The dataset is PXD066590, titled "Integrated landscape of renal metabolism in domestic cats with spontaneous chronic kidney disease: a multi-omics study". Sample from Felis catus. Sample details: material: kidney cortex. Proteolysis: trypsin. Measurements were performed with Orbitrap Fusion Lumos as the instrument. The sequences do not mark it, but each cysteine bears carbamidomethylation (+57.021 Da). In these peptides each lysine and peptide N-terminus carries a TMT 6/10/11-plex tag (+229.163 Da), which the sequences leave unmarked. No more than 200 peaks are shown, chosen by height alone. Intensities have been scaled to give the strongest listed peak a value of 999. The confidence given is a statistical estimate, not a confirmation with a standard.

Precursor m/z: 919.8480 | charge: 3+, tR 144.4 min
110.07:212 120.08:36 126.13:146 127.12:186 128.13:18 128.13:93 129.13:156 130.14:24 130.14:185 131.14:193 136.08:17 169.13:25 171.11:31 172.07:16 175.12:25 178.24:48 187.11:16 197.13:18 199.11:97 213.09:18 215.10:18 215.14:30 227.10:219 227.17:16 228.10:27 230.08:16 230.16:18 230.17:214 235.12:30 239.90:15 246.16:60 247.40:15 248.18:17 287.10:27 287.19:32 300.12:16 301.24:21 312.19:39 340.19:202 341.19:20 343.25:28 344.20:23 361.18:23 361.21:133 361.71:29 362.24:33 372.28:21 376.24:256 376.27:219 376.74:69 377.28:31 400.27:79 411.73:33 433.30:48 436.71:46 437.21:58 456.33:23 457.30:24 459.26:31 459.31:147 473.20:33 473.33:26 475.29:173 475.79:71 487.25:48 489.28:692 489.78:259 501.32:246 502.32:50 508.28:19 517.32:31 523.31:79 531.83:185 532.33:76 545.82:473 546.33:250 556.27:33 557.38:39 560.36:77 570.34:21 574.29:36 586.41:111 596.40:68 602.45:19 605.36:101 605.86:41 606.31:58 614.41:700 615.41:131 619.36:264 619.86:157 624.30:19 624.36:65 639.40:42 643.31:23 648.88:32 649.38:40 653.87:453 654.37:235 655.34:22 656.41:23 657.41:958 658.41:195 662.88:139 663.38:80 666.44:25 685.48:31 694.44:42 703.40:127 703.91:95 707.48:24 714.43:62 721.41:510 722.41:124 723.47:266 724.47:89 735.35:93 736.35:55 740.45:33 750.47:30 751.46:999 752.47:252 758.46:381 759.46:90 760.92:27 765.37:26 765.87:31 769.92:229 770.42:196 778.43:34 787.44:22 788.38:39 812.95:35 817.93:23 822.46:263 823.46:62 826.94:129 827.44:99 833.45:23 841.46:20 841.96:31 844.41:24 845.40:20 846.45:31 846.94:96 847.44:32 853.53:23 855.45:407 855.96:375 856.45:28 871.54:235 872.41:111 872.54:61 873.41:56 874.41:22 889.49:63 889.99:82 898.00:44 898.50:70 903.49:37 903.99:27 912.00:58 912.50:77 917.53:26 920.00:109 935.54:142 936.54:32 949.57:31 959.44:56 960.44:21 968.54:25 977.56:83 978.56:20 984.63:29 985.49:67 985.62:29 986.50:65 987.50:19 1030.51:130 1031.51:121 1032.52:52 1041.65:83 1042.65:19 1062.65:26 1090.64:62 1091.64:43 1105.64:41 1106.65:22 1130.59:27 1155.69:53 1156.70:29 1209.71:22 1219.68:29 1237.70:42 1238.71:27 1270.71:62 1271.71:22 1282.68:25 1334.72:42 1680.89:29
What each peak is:
  376.27 y1 +K
  523.31 y2 +M[Oxidation]
  624.36 y3 +T
  721.41 y4 +P
  361.21 y4^2
  822.46 y5 +T
  411.73 y5^2
  935.54 y6 +L
  1105.64 y8 +GL
  1219.68 y9 +N
  1334.72 y10 +D
  287.19 b1 +G
  400.27 b2 +I
  501.32 b3 +T
  614.41 b4 +L
  751.46 b5 +H
  376.24 b5^2
  977.56 b7 +PE
  489.28 b7^2
  1090.64 b8 +L
  545.82 b8^2
  1237.70 b9 +F
  619.36 b9^2
  662.88 b10^2 +S
  769.92 b12^2 +VD
  826.94 b13^2 +N
  855.45 b14^2 +G
  912.00 b15^2 +L
  968.54 b16^2 +L
  459.31 y2-64
  560.36 y3-64
  657.41 y4-64
  703.40 y4-18
  758.46 y5-64
  871.54 y6-64
  917.53 y6-18
  984.63 y7-64
  1041.65 y8-64
  1155.69 y9-64
  1270.71 y10-64
  596.40 b4-18
  653.87 b10-18^2
  817.93 b13-18^2
  846.45 b14-18^2
  846.94 b14-17^2
  903.49 b15-17^2
  372.28 a2
  473.33 a3
  586.41 a4
  723.47 a5
  949.57 a7
  1062.65 a8
  1209.71 a9
  171.11 internal-GL
  172.07 internal-NG
  187.11 internal-SV
  197.13 internal-IT-18
  199.11 internal-TP
  215.10 internal-VD
  215.14 internal-IT
  227.10 internal-PE
  227.17 internal-LL
  230.08 internal-DN
  235.12 internal-HP
  287.10 internal-DNG
  312.19 internal-LTP
  340.19 internal-PEL
  487.25 internal-PELF
  574.29 internal-PELFS
  110.07 immonium H
  120.08 immonium F
  230.17 intact tag
  126.13 tag reporter
  127.12 tag reporter
  128.13 tag reporter
  128.13 tag reporter
  129.13 tag reporter
  130.14 tag reporter
  130.14 tag reporter
  131.14 tag reporter
  228.10 internal-PE isotope
  341.19 internal-PEL isotope
  361.71 y4^2 isotope
  376.74 b5^2 isotope
  377.28 y1 isotope
  489.78 b7^2 isotope
  502.32 b3 isotope
  546.33 b8^2 isotope
  615.41 b4 isotope
  619.86 b9^2 isotope
  654.37 b10-18^2 isotope
  658.41 y4-64 isotope
  663.38 b10^2 isotope
  722.41 y4 isotope
  724.47 a5 isotope
  752.47 b5 isotope
  759.46 y5-64 isotope
  770.42 b12^2 isotope
  823.46 y5 isotope
  827.44 b13^2 isotope
  847.44 b14-17^2 isotope
  855.96 b14^2 isotope
  856.45 b14^2 2nd isotope
  872.54 y6-64 isotope
  903.99 b15-17^2 isotope
  912.50 b15^2 isotope
  936.54 y6 isotope
  978.56 b7 isotope
  1042.65 y8-64 isotope
  1091.64 b8 isotope
  1156.70 y9-64 isotope
  1238.71 b9 isotope
  1271.71 y10-64 isotope
Potential peptides:
  GITLHPELFSVDNGLLTPTM[Oxidation]K (confidence 0.99)
Chemical formula: C119[13C]8H207N27[15N]2O36S
Cleavages seen: 19 of 20
Species: Felis catus